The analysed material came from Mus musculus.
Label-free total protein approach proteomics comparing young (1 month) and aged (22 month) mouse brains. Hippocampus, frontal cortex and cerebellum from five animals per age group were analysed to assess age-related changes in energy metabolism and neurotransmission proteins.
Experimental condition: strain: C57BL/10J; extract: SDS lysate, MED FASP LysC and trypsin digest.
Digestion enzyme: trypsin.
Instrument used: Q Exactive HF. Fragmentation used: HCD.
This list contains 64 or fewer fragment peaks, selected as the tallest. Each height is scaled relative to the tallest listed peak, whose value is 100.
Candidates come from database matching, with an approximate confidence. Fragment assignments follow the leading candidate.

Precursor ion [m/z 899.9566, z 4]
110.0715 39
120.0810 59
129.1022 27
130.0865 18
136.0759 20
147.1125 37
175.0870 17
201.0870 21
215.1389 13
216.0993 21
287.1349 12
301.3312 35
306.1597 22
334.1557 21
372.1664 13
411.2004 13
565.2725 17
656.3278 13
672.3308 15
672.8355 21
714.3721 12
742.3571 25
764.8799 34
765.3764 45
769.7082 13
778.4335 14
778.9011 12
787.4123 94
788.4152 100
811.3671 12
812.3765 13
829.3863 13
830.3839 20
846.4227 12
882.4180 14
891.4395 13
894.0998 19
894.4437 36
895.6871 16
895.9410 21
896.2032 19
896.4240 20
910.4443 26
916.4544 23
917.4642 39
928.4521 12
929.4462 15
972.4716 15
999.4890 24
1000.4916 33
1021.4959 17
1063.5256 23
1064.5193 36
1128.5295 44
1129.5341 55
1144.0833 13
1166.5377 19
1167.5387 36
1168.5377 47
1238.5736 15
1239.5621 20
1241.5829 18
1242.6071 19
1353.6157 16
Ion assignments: 120.08 [immonium F], 110.07 [immonium H], 917.46 [b7], 147.11 [y1], 129.10 [y1-H2O], 895.94 [prec-NH3^4+ isotope], 136.08 [immonium Y], 894.10 [y23^3+], 130.09 [y1-NH3], 1021.50 [y18^2+], 895.69 [prec-NH3^4+], 929.45 [y8-NH3], 656.33 [y11^2+], 769.71 [y20^3+], 928.45 [y8-H2O], 714.37 [b11^2+]
Match: EREEFLIPIYHQVAVQFADLHDTPGRMQEK
How sure: low
Observed mass: 3595.797 Da